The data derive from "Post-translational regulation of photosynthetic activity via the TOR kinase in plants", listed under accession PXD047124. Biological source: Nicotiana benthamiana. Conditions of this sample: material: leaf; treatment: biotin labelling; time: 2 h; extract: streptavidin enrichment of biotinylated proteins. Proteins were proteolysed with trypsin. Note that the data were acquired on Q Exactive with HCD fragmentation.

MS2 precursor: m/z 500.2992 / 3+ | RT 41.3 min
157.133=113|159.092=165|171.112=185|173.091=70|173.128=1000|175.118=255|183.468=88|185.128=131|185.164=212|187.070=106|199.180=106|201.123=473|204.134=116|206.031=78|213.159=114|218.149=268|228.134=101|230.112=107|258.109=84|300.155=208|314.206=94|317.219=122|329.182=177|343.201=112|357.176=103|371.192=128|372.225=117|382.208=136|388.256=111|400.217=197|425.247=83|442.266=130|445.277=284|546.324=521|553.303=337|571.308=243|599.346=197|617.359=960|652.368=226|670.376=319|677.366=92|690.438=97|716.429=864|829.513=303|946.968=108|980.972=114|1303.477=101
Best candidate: TVLADAVIVATGAVAK
Estimated probability: 0.99
Alternative assignments: nothing close
PTMs: none | Molecular formula: C67H119N17O21 | Monoisotopic mass: 1497.8766 Da | Precursor mass error: -0.6 ppm | Bonds covered: 11 of 15 | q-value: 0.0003 | Measured neutral mass: 1497.876 Da
Explained peaks:
- 157.13: internal-LA-CO
- 171.11: internal-AV
- 173.09: internal-AT
- 173.13: a2
- 185.13: internal-LA
- 185.16: internal-VL-CO
- 187.07: internal-AD
- 201.12: b2
- 213.16: internal-VL
- 218.15: y2
- 228.13: internal-GAV
- 230.11: internal-ATG
- 258.11: internal-ADA
- 300.16: internal-LAD
- 314.21: b3
- 317.22: y3
- 329.18: internal-VATG
- 357.18: internal-ADAV
- 371.19: internal-LADA
- 388.26: y4
- 445.28: y5
- 546.32: y6
- 553.30: b6-H2O
- 571.31: b6
- 599.35: y7-H2O
- 617.36: y7
- 652.37: b7-H2O
- 670.38: b7
- 716.43: y8
- 829.51: y9